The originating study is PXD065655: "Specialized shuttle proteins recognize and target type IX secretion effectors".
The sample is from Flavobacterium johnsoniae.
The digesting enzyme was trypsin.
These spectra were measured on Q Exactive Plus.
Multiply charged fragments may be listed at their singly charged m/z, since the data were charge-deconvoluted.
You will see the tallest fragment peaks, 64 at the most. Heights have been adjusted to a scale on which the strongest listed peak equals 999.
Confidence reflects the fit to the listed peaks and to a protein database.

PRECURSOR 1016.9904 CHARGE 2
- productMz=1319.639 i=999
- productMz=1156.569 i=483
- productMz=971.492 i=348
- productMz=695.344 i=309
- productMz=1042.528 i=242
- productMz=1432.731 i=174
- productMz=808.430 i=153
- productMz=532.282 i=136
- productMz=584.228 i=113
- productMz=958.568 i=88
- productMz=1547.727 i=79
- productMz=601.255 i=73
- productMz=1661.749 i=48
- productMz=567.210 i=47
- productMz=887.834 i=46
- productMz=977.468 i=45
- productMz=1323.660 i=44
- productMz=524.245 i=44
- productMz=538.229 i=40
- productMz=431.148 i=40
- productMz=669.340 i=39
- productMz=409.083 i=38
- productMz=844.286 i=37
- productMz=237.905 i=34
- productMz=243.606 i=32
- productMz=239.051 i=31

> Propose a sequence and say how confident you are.
  IGSNNDIYNAYLYTNAAR (confidence 0.99)

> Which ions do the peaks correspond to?
SNND internal (431.148); y5 (532.282); b6-NH3 (584.228); b6 (601.255); y6 (695.344); y7 (808.430); y8 (971.492); y9 (1042.528); y10 (1156.569); y11 (1319.639)

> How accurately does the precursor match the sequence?
The error is +0.6 ppm relative to the theoretical m/z of 1016.9898.

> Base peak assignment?
The signal at m/z 1319.639 corresponds to y11, namely the last 11 residues (YNAYLYTNAAR), charge 1+.

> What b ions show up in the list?
b6.

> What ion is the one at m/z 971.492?
Identity of m/z 971.492: y8 - the last 8 residues (YLYTNAAR), charge 1+.